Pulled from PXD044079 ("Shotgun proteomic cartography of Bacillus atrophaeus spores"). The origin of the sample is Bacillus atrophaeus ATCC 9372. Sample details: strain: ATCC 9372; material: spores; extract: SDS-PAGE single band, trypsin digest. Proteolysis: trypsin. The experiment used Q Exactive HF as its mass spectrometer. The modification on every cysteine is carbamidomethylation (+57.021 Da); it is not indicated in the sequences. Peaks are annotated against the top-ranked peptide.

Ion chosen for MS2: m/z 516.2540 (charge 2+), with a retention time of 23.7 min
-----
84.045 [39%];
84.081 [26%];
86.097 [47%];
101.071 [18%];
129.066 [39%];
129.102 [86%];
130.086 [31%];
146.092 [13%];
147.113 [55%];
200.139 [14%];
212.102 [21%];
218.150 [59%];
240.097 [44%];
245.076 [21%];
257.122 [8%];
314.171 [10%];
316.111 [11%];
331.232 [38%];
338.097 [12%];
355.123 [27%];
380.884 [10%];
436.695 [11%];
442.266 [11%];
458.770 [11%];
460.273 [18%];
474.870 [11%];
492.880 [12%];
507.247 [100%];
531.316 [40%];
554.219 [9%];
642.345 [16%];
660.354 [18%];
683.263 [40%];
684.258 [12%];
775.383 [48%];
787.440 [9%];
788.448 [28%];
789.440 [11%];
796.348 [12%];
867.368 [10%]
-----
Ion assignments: y1 (147.113), y2 (218.150), y3 (331.232), y4 (460.273), y5 (531.316), y6 (660.354), y7 (775.383), b2 (257.122), y1-H2O (129.102), y1-NH3 (130.086), y2-H2O (200.139), y4-H2O (442.266), y6-H2O (642.345), b2-NH3 (240.097), b3-NH3 (355.123), b5-H2O (554.219), b6-H2O (683.263), b6-NH3 (684.258), b7-H2O (796.348), b8-H2O (867.368), a1 (101.071), precursor-H2O(2+) (507.247), int DE (245.076), int AEL (314.171), int DEA (316.111), imm E-H2O (84.045), imm K-NH3 (84.081), imm L/I (86.097)
Best match: QQDEAELAK
ID confidence: 0.99
Precursor mass error: +0.3 ppm; Explained intensity: 82%; Bond coverage: 7 of 8; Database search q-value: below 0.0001; Protein: Acetyltransferase (BATR1942_08570, A0ABN3ZB31); Protein positions: 57-65; Species: Bacillus atrophaeus; Neutral mass: 1030.493 Da; Stretches of unproven order: none